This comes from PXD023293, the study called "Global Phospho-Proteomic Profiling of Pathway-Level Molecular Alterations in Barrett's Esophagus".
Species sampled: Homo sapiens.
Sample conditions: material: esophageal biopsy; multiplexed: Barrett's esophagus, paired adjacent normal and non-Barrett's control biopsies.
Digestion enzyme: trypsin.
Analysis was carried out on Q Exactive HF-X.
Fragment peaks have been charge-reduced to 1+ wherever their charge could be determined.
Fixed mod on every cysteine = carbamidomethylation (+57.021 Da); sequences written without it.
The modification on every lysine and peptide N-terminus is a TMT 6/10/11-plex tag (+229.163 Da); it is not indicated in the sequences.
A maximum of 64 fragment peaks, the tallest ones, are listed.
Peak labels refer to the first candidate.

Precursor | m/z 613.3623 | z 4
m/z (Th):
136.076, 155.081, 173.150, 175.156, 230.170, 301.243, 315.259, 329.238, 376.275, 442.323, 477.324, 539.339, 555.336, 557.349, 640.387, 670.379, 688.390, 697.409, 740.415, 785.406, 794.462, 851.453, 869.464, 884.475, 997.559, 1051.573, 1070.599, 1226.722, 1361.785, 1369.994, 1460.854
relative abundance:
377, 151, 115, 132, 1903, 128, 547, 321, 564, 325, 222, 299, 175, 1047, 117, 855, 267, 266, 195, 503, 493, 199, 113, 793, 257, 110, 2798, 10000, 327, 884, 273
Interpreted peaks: 376.275 is y1 | 477.324 is y2 | 640.387 is y3 | 697.409 is y4 | 794.462 is y5 | 329.238 is b1 | 555.336 is b3 | 740.415 is b5 | 1361.785 is b8 | 1460.854 is b9 | 301.243 is a1 | 136.076 is imm. Y | 230.170 is intact tag
Match: VPEQGYTKVPVPGYTK (prob. 90%)
Error: +0.5 ppm
Explained intensity: 22%
Backbone bonds with an ion: 10 of 15
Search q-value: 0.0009
Protein match: Small proline-rich protein 3 (SPRR3, Q9UBC9)
Residues: 133-148
Residues whose order the peaks leave open: P2-E3, Q4-G5, Y6-K8, P10-V11